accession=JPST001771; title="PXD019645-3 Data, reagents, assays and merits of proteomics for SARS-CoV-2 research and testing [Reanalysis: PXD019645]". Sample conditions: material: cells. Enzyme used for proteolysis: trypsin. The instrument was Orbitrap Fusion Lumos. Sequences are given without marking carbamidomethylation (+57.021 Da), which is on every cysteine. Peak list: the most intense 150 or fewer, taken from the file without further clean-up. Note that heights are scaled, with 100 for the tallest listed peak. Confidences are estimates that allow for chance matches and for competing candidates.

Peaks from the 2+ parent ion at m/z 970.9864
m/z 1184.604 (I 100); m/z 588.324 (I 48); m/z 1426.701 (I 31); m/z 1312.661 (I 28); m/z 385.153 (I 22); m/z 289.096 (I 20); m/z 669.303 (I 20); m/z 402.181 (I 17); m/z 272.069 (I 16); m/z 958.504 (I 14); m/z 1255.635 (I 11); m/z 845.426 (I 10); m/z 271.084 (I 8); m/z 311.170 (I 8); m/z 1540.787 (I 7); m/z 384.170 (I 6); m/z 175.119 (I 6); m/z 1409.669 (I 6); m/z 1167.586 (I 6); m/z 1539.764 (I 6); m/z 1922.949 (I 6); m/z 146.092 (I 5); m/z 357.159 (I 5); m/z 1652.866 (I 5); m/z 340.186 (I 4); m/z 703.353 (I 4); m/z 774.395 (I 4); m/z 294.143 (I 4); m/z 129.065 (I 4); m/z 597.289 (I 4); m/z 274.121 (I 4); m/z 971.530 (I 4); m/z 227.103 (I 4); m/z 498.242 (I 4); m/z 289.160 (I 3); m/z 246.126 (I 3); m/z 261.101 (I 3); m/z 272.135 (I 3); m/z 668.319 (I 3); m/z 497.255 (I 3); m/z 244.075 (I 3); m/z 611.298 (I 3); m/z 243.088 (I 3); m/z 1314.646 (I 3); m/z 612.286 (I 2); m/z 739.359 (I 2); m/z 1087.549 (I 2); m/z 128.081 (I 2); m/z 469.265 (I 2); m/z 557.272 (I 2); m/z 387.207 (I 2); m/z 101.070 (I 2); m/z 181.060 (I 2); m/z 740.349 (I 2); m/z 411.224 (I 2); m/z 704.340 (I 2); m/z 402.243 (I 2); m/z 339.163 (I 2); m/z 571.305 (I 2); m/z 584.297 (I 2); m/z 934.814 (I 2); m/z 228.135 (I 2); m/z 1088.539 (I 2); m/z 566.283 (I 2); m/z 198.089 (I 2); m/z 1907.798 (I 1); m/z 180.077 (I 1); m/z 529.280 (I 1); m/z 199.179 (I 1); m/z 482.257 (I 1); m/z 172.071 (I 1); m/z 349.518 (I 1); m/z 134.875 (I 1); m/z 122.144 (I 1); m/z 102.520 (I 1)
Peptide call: QCLLNGAPELAADWLNR
Est. probability: 99%
Mods: only the fixed ones; Theoretical neutral mass: 1939.9574 Da; Precursor error: +0.4 ppm; Backbone bonds with an ion: 15 of 16; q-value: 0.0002; Order taken from the database: Q1-C2
Peaks accounted for:
175.119  y1+
289.160  y2+
402.243  y3+
588.324  y4+
703.353  y5+
774.395  y6+
845.426  y7+
958.504  y8+
1087.549  y9+
1184.604  y10+
1255.635  y11+
1312.661  y12+
1426.701  y13+
1539.764  y14+
1652.866  y15+
289.096  b2+
402.181  b3+
1167.586  b11+
272.135  y2-NH3+
571.305  y4-NH3+
584.297  y10-NH3++
1409.669  y13-NH3+
271.084  b2-H2O+
272.069  b2-NH3+
384.170  b3-H2O+
385.153  b3-NH3+
497.255  b4-H2O+
498.242  b4-NH3+
611.298  b5-H2O+
612.286  b5-NH3+
668.319  b6-H2O+
669.303  b6-NH3+
739.359  b7-H2O+
740.349  b7-NH3+
101.070  a1+
261.101  a2+
129.065  internal GA
172.071  internal NG
227.103  internal PE
228.135  internal LN
246.126  internal CL-CO
274.121  internal CL
340.186  internal PEL
387.207  internal CLL
411.224  internal APEL
482.257  internal PELAA
597.289  internal PELAAD